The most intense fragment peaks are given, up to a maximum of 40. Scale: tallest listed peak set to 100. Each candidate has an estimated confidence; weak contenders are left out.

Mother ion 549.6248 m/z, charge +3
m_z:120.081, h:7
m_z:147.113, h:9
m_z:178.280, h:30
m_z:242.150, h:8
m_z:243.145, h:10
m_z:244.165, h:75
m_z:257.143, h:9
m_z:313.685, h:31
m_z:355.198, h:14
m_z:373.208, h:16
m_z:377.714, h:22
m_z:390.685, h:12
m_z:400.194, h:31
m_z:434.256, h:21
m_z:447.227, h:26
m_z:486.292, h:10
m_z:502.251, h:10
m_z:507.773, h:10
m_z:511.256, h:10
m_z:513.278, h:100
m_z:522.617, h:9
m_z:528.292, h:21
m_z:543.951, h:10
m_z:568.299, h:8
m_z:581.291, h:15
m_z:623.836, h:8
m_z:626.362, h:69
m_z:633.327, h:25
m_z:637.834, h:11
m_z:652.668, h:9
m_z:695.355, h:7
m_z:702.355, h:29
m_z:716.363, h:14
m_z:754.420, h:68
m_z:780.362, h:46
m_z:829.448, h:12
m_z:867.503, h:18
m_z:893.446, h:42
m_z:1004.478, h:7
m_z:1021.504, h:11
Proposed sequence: RNEILQLM[+15.9949]M[+15.9949]IEPK [high, 99%]
PTMs: oxidation on M8 and oxidation on M9 | Theoretical neutral mass: 1645.8531 Da | Error: -0.4 ppm | Share of listed intensity explained: 90% | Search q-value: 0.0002 | Organism: Bacillus subtilis
Assignments:
147.11  y(1)
242.15  int. LQ
244.17  y(2)
257.14  b(4)(2+)
313.69  b(5)(2+)
355.20  y(3)-H2O
373.21  y(3)
377.71  b(6)(2+)
390.69  y(6)(2+)
400.19  b(3)
434.26  b(7)(2+)
447.23  y(7)(2+)
486.29  y(4)
502.25  y(8)-H2O(2+)
507.77  b(8)(2+)
511.26  y(8)(2+)
513.28  b(4)
528.29  p-CH4SO(3+)
543.95  p-NH3(3+)
581.29  b(9)(2+)
626.36  b(5)
633.33  y(5)
637.83  b(10)(2+)
702.36  b(11)(2+)
716.36  y(6)-CH4SO
754.42  b(6)
780.36  y(6)
829.45  y(7)-CH4SO
867.50  b(7)
893.45  y(7)
1004.48  y(8)-NH3
1021.50  y(8)

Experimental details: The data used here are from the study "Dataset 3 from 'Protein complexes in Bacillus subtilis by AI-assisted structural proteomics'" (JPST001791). The sample was sourced from Bacillus subtilis subsp. subtilis str. 168. Conditions of this sample: strain: 168; material: cells, soluble proteome; treatment: in-cell crosslinking with DSSO; extract: crosslinked peptides enriched by cation exchange and size exclusion chromatography. Protease used: trypsin. Acquisition was done on Orbitrap Fusion Lumos.